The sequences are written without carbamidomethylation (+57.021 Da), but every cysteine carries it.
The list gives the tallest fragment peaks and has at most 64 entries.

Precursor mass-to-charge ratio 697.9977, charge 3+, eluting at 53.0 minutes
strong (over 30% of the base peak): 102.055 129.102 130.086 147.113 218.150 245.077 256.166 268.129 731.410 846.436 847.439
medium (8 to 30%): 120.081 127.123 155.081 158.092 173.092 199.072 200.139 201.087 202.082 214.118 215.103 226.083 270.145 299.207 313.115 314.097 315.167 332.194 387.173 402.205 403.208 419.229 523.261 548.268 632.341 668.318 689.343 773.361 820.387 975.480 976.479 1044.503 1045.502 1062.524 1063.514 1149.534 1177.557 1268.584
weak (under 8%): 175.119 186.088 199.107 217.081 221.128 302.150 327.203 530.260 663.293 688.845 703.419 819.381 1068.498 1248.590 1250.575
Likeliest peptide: ATAEFSTQTPSPTPASDMPR [toss-up, 60%] / other [toss-up, 40%]
Fragment annotation: y1 +R (175.119), y3 +MP (403.208), y7 (773.361), b2 +AT (173.092), y1-NH3 (158.092), b2-H2O (155.081), imm. E (102.055), imm. F (120.081)

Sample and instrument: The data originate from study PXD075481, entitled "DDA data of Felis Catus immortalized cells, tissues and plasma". Organism of origin: Felis catus. Experimental condition: material: brain tissue; health: healthy. Proteolytic enzyme: trypsin. Instrument used: Q Exactive HF. Fragmentation used: HCD.